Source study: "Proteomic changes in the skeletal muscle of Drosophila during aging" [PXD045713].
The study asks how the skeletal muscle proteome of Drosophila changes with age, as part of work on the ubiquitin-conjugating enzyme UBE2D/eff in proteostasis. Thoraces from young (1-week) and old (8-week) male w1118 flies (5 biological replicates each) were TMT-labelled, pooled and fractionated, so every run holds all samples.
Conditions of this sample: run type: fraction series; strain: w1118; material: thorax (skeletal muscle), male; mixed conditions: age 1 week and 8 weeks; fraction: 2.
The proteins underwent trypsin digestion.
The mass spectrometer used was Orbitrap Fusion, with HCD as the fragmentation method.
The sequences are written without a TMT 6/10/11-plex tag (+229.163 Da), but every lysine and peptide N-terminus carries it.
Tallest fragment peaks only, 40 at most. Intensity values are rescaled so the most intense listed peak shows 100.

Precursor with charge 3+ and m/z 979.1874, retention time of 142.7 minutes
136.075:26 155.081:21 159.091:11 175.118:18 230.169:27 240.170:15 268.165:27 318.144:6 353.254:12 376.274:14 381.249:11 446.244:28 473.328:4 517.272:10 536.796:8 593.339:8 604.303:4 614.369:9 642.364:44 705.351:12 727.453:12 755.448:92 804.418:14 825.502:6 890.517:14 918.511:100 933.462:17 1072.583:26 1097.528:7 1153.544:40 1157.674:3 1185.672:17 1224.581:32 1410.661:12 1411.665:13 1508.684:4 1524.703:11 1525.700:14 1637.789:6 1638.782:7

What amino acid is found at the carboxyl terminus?
Arginine, i.e. R.

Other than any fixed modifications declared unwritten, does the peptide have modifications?
Nope.

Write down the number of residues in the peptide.
Residue count: 25.

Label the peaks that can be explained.
136.075 is imm(Y), 155.081 is int. PG, 159.091 is imm(W), 175.118 is y1+, 230.169 is intact tag, 268.165 is int. PGL, 318.144 is int. YPG, 381.249 is int. PGLI, 446.244 is b2+, 517.272 is y5+, 604.303 is y6+, 614.369 is a4+, 642.364 is b4+, 705.351 is y7+, 727.453 is a5+, 755.448 is b5+, 804.418 is y8+, 890.517 is a6+, 918.511 is b6+, 933.462 is y9+, 1072.583 is b8+, 1153.544 is y11+, 1157.674 is a9+, 1185.672 is b9+, 1224.581 is y12+, 1410.661 is y13+, 1411.665 is y13+ 13C, 1524.703 is y14+, 1525.700 is y14+ 13C, 1637.789 is y15+, 1638.782 is y15+ 13C

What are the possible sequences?
SEPVLYPGLILNWAGYEVTSGGVER, confident, 99%

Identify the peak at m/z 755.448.
Ion b5+ is the peak at m/z 755.448: the first 5 residues (SEPVL), charge 1+.